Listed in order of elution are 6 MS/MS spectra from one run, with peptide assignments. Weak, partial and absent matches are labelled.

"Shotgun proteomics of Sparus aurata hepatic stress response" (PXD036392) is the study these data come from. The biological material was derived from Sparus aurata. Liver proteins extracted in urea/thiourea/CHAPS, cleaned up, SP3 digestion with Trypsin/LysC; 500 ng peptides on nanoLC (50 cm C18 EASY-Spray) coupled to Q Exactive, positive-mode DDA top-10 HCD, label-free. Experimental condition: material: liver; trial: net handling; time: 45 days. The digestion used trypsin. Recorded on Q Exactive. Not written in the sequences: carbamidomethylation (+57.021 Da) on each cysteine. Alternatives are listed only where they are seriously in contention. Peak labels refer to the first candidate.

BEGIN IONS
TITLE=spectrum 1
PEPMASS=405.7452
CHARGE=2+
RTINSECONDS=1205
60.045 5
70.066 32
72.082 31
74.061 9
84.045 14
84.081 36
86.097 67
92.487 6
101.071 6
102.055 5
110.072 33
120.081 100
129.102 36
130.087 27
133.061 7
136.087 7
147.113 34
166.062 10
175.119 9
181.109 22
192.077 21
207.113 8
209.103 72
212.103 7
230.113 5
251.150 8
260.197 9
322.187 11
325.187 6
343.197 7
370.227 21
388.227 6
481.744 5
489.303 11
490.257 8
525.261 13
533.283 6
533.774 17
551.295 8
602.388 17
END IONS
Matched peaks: 147.113 y1 | 260.197 y2 | 489.303 y5 | 602.388 y6 | 370.227 y7²⁺ | 209.103 b2 | 322.187 b3 | 551.295 b6 | 129.102 y1-H2O | 130.087 y1-NH3 | 533.283 b6-H2O | 181.109 a2 | 212.103 internal GTA-H2O | 230.113 internal GTA | 251.150 internal HL | 343.197 internal LGTA | 74.061 immonium T | 84.081 immonium K-NH3 | 86.097 immonium L/I | 110.072 immonium H
ID: AHLGTALK (fairly high)
Monoisotopic mass: 809.4759 Da; Precursor mass error: -0.1 ppm; Backbone bonds with an ion: 5 of 7; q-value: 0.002

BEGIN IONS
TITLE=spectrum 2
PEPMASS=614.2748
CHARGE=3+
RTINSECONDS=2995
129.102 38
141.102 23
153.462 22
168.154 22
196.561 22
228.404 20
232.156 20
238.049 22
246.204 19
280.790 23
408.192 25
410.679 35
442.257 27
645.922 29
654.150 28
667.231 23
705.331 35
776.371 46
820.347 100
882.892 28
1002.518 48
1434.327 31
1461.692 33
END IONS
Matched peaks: 408.192 y3 | 820.347 y7 | 410.679 y7²⁺ | 129.102 y1-H2O
ID: MEEFKDQLPADECTK (low)

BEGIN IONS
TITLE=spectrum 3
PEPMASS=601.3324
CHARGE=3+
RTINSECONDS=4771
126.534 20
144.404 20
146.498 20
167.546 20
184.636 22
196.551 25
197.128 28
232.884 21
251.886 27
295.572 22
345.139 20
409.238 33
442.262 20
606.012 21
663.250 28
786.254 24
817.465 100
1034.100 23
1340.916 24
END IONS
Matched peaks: 817.465 y7 | 409.238 y7²⁺ | 345.139 b4
ID: AASDIALTELPPTHPIR (low)

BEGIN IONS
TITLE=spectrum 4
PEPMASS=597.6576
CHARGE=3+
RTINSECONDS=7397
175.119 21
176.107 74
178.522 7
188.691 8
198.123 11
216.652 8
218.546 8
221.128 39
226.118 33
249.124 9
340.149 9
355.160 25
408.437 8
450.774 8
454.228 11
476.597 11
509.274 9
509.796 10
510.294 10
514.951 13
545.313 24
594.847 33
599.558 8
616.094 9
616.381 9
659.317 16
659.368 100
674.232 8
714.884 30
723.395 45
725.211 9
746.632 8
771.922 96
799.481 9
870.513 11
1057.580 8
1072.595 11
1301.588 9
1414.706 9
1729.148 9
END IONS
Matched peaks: 175.119 y1 | 616.381 y5 | 509.796 y9²⁺ | 545.313 y10²⁺ | 594.847 y11²⁺ | 659.368 y12²⁺ | 723.395 y13²⁺ | 771.922 y14²⁺ | 514.951 y14³⁺ | 249.124 b2 | 799.481 y7-NH3 | 870.513 y8-NH3 | 1072.595 y10-NH3 | 714.884 y13-NH3²⁺ | 221.128 a2 | 198.123 internal PQ-CO | 226.118 internal PQ | 355.160 internal PQE | 454.228 internal PQEV | 510.294 y9²⁺ isotope
ID: FTPQEVAMATVTALRR (high)
Monoisotopic mass: 1789.9509 Da; Precursor mass error: +0.0 ppm; Backbone bonds with an ion: 8 of 15; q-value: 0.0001

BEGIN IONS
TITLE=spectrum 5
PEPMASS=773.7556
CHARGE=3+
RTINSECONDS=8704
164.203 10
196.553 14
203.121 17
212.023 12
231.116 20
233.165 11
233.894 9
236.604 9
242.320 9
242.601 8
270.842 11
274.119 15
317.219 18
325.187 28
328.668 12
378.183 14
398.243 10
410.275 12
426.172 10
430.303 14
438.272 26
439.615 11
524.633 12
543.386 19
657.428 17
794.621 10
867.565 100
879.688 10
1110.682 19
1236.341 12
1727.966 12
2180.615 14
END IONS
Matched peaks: 317.219 y3 | 430.303 y4 | 543.386 y5 | 657.428 y6 | 867.565 y8 | 1110.682 y11 | 231.116 b2 | 378.183 b3 | 203.121 a2 | 325.187 internal PLN | 398.243 internal NLIG | 438.272 internal PLNL
ID: VMFLQGGGSGQFSGVPLNLIGLK (fairly high)
Monoisotopic mass: 2318.2457 Da; Precursor mass error: -0.3 ppm; Backbone bonds with an ion: 8 of 22; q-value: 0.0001

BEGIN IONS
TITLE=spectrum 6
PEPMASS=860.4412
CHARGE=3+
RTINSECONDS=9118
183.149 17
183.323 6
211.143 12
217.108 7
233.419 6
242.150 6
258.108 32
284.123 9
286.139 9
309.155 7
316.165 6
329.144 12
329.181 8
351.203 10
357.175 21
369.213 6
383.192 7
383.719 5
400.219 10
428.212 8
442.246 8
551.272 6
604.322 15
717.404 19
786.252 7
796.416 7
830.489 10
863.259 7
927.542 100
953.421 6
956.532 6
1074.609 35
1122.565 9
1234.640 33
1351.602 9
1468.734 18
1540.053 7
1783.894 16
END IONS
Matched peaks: 604.322 y5 | 717.404 y6 | 830.489 y7 | 927.542 y8 | 1074.609 y9 | 1234.640 y10 | 1468.734 y12 | 1783.894 y15 | 258.108 b3 | 357.175 b4 | 428.212 b5 | 796.416 b9 | 329.181 a4 | 400.219 a5 | 183.149 internal PL-CO | 211.143 internal PL | 286.139 internal ADV | 316.165 internal PAF | 369.213 internal APLS | 383.192 internal DVAP
ID: AADVAPLSAPAFSFCFPLLNAMLR (fairly high)
Monoisotopic mass: 2578.3076 Da; Precursor mass error: -2.3 ppm; Backbone bonds with an ion: 11 of 23; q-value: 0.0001